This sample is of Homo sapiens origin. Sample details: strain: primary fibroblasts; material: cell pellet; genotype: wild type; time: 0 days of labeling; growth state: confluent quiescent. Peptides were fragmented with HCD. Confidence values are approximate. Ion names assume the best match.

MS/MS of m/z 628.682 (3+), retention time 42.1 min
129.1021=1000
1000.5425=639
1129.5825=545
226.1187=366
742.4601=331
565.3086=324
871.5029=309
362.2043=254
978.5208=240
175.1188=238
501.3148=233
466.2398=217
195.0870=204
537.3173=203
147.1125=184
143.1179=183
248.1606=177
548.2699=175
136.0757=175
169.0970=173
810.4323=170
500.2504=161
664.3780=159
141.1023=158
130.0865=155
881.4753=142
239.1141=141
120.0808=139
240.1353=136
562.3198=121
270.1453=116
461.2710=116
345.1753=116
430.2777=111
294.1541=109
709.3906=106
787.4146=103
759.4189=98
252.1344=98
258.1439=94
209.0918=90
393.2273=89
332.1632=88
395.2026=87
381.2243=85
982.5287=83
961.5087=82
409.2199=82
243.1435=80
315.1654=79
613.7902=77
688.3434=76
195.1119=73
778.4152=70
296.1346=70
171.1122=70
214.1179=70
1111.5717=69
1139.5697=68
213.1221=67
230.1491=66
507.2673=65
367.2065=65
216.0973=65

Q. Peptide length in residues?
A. Residues: 18.

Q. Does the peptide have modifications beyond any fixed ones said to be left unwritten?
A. No, none.

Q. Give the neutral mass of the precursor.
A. Mass (neutral) 1883.024 Da, computed as (m/z − 1.00728) × 3.

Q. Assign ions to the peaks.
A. {"147.1125": "y1 +K", "248.1606": "y2 +T", "362.2043": "y3 +N", "461.2710": "y4 +V", "562.3198": "y5 +T", "709.3906": "y6 +F", "810.4323": "y7 +T", "881.4753": "y8 +A", "978.5208": "y9 +P", "171.1122": "b2 +GL", "409.2199": "b4 +TH", "466.2398": "b5 +G", "565.3086": "b6 +V", "664.3780": "b7 +V", "778.4152": "b8 +N", "129.1021": "y1-H2O", "130.0865": "y1-NH3", "230.1491": "y2-H2O", "345.1753": "y3-NH3", "961.5087": "y9-NH3", "143.1179": "a2", "381.2243": "a4", "537.3173": "a6", "252.1344": "int(PAT-H2O)", "270.1453": "int(PAT)", "294.1541": "int(HGV)", "296.1346": "int(THG)", "315.1654": "int(TVN)", "393.2273": "int(HGVV)", "395.2026": "int(THGV)", "120.0808": "immonium F"}

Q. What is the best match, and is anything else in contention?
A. GLTHGVVNKPATFTVNTK, 99%